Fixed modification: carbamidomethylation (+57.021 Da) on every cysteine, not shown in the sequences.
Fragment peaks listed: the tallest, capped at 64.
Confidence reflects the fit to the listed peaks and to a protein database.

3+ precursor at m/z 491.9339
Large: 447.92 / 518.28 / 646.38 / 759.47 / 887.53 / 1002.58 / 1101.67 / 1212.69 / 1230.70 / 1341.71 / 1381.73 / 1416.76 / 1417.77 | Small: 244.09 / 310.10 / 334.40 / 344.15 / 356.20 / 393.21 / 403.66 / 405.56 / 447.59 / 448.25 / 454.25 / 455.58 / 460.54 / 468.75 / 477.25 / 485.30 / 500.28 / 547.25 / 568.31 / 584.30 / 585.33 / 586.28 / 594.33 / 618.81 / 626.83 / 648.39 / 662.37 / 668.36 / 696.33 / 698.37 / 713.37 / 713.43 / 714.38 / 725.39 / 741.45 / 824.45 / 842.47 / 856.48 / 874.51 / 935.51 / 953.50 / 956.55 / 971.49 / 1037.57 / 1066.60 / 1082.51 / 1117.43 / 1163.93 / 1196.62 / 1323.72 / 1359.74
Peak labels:
244.09	b3
344.15	int(EVD)
500.28	y4-H2O
518.28	y4
646.38	y5
741.45	y6-H2O
759.47	y6
1002.58	y8
1101.67	y9
1212.69	y10-H2O
1230.70	y10
1341.71	y11-H2O
1359.74	y11
1416.76	y12
1417.77	y12 M+1
Peptide call: GGQ(deam)EVDKLKEELK
How sure: more likely than not, 70%
Next best: GGQEVDKLKEELK selected as M+1 - less likely, 25%
Deamidation and a 13C precursor both add about 1 Da.
Protein: Small ribosomal subunit protein uS3 (rpsC, A5FMZ4)
Taxon: Flavobacterium johnsoniae
Precursor neutral mass: 1472.780 Da

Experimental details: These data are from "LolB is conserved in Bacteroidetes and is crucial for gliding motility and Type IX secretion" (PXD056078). The sample was prepared from Flavobacterium johnsoniae. The protease here was trypsin. Note that the instrument was timsTOF Pro.